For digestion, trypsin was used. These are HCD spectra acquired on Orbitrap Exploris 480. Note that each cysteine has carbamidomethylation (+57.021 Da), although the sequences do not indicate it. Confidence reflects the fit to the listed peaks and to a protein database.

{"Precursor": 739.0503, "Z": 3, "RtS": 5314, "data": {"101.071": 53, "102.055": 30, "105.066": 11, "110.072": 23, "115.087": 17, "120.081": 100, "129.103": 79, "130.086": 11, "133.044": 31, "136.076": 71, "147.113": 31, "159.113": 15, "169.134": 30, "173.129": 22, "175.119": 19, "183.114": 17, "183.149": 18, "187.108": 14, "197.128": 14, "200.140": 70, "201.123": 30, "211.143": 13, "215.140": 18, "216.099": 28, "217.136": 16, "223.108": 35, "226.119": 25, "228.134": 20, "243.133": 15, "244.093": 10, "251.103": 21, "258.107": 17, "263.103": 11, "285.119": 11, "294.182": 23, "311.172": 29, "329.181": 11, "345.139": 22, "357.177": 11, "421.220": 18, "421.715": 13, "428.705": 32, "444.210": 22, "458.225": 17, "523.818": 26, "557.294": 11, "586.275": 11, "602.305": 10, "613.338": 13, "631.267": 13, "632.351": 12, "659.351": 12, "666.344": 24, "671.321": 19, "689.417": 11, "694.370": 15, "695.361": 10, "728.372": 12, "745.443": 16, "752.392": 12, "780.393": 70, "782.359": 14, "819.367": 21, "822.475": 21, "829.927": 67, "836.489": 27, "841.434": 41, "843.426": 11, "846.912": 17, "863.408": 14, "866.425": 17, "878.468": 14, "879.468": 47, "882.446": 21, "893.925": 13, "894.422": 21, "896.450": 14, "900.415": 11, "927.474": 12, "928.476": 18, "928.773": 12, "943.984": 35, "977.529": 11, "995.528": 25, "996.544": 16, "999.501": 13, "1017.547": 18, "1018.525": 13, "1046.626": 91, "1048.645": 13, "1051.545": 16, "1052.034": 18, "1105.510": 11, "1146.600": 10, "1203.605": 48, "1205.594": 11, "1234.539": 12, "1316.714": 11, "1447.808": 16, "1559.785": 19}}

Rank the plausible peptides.
ISQEVVGDALGEEFKGYVFK - 99%

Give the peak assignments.
ion	m/z
immonium Q	101.071
immonium E	102.055
immonium F	120.081
y1-H2O	129.103
y1-NH3	130.086
immonium Y	136.076
y1	147.113
a2	173.129
b2-H2O	183.114
y3++	197.128
b2	201.123
internal GDA	244.093
y2	294.182
b3-H2O	311.172
b3	329.181
internal SQE	345.139
internal QEV	357.177
internal SQEV	444.210
b4	458.225
b5	557.294
y10++	602.305
y5	613.338
y12++	694.370
b7-H2O	695.361
y14++	780.393
y15++	829.927
y16++	879.468
y17++	943.984
y18-NH3++	999.501
y8	1017.547
y19++	1051.545
y9	1146.600
y10	1203.605
y11	1316.714
y14	1559.785

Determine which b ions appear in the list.
b2, b3, b4 and b5.

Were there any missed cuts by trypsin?
1 (after K15).